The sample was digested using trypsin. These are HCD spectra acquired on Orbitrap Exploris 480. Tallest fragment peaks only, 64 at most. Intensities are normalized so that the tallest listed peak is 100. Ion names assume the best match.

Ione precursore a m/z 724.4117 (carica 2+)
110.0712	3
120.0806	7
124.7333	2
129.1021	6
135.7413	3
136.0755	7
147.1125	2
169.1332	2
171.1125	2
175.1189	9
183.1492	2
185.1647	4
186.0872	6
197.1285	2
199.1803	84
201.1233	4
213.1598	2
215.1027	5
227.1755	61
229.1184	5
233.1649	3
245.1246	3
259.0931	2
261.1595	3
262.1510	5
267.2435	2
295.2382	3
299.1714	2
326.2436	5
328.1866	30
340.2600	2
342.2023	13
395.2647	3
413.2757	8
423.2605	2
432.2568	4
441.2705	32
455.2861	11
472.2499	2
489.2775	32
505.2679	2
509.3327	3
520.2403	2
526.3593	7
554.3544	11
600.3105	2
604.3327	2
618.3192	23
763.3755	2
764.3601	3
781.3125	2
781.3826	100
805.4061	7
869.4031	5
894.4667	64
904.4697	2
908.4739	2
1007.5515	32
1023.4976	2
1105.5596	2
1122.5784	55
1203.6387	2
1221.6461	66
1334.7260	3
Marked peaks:
- 136.0755: Imm-Y
- 171.1125: GI internal
- 175.1189: y1
- 185.1647: IV-CO internal
- 199.1803: a2
- 201.1233: IS internal
- 213.1598: IV internal
- 215.1027: VD internal
- 227.1755: b2
- 229.1184: DL internal
- 245.1246: y2-NH3
- 262.1510: y2
- 326.2436: b3
- 328.1866: IVD internal
- 342.2023: DLI internal
- 413.2757: a4
- 423.2605: b4-H2O
- 432.2568: y4
- 441.2705: b4
- 472.2499: y5-NH3
- 489.2775: y5
- 505.2679: DLIY internal
- 526.3593: a5
- 554.3544: b5
- 600.3105: y6-H2O
- 618.3192: y6
- 763.3755: y7-H2O
- 764.3601: y7-NH3
- 781.3826: y7
- 894.4667: y8
- 1007.5515: y9
- 1105.5596: y10-NH3
- 1122.5784: y10
- 1203.6387: y11-H2O
- 1221.6461: y11
- 1334.7260: y12
Assignment: LIVDLIYEGGISR (secure, 99%)
Modified residues: none
Calculated mass: 1446.8082 Da
Precursor mass error: +0.4 ppm
Explained intensity: 88%
Precursor neutral mass: 1446.809 Da
Order not fixed by the main ion series: G10-I11